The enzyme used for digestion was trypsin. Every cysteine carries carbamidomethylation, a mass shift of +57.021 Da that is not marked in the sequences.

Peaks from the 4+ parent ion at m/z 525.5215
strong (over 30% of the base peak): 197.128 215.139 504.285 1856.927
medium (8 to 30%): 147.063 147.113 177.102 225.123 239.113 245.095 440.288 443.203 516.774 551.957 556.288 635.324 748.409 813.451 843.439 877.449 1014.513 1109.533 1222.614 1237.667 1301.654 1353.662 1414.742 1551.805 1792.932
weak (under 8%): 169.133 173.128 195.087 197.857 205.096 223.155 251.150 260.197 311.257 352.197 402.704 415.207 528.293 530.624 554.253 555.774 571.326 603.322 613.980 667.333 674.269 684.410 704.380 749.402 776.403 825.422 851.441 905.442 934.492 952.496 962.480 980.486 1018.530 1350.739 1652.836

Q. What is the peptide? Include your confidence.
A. EIGFTHISLSHELMPM[Oxidation]IK 98%

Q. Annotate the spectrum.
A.
- 147.113: y1
- 260.197: y2
- 504.285: y4
- 635.324: y5
- 748.409: y6
- 877.449: y7
- 1014.513: y8
- 1301.654: y11
- 1414.742: y12
- 1551.805: y13
- 776.403: y13^2+
- 1652.836: y14
- 1856.927: y16
- 1222.614: b11
- 440.288: y4-64
- 571.326: y5-64
- 684.410: y6-64
- 813.451: y7-64
- 1237.667: y11-64
- 1350.739: y12-64
- 1792.932: y16-64
- 225.123: b2-18
- 215.139: a2
- 352.197: THI internal
- 443.203: GFTH internal

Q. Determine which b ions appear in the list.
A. b11.